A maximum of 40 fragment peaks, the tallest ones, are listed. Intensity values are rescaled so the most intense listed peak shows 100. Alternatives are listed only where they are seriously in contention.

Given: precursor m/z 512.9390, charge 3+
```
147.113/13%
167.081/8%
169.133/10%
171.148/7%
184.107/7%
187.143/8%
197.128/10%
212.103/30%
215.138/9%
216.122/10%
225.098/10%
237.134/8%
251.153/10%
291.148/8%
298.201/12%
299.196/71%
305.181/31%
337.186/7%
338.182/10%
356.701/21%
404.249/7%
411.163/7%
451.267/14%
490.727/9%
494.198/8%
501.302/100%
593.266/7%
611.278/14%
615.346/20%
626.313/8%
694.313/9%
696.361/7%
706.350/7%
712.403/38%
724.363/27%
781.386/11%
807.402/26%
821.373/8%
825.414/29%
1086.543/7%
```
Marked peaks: 147.113 [y1 +K], 305.181 [y3 +SA], 404.249 [y4 +V], 501.302 [y5 +P], 251.153 [y5++], 615.346 [y6 +N], 712.403 [y7 +P], 356.701 [y7++], 1086.543 [y11], 215.138 [b2 +IT], 451.267 [b4 +VH], 724.363 [b7 +SGE], 825.414 [b8 +T], 197.128 [b2-H2O], 706.350 [b7-H2O], 807.402 [b8-H2O], 187.143 [a2], 184.107 [int PN-CO], 212.103 [int PN], 225.098 [int HS], 237.134 [int VH], 338.182 [int TVH], 411.163 [int HSGE]
Peptide call: ITVHSGETPNPVSAK
Match probability: 0.99
Not ruled out: n/a
Formula: C66H109N19O23 | Theoretical neutral mass: 1535.7944 Da | Bonds covered: 9 of 14 | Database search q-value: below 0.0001 | Organism: Bdellovibrio bacteriovorus | Observed mass: 1535.795 Da | Order taken from the database: I1-T2, V3-H4, S5-E7, S13-A14

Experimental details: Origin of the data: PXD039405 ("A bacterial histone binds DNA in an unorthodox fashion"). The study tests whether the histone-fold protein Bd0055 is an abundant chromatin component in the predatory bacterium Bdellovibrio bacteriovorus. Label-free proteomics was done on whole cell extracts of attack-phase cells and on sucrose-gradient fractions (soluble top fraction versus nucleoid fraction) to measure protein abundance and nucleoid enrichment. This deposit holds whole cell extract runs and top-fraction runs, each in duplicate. Proteolytic enzyme: trypsin. Fragmentation mode: HCD.